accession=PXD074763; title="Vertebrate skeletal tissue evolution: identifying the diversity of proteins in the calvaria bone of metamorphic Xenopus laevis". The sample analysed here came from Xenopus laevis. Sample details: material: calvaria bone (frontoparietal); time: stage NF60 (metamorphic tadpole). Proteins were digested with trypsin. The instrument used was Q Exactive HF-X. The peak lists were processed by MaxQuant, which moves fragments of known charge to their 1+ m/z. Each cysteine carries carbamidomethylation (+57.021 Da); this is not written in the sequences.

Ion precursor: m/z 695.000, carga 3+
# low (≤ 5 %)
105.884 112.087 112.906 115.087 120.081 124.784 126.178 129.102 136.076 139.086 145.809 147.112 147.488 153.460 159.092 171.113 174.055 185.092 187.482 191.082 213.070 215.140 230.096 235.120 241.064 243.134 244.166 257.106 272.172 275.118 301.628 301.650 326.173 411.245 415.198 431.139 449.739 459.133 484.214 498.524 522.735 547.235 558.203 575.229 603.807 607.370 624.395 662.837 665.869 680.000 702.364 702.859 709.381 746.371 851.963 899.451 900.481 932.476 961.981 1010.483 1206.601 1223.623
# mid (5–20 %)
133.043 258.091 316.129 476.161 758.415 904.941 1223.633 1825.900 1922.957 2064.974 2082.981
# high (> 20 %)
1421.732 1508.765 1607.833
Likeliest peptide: CPW[Dioxidation]VSPTPVENCPVRPR 90%
PTMs: dioxidation on W3; Cleavages seen: 10 of 16; Observed mass: 2081.978 Da
Annotation: 1508.765 is y13; 1421.732 is y12; 1607.833 is y14; 1223.633 is y10; 1825.900 is y15; 2082.981 is p; 476.161 is b3; 904.941 is y15-NH3^2+; 316.129 is internal PW[Dioxidation]; 133.043 is a1; 1922.957 is y16; 258.091 is b2; 961.981 is y16^2+; 547.235 is a4; 575.229 is b4; 1206.601 is y10-NH3; 159.092 is imm. W; 603.807 is y10-NH3^2+; 702.859 is y12-NH3^2+; 746.371 is y13-NH3^2+; 230.096 is a2; 702.364 is y12-H2O^2+; 415.198 is internal PW[Dioxidation]V; 272.172 is y2; 185.092 is internal SP; 326.173 is internal PVE; 1010.483 is y8-NH3; 624.395 is y5; 607.370 is y5-NH3; 449.739 is y7^2+; 662.837 is y11^2+; 112.087 is imm. R-NH3; 411.245 is y3-NH3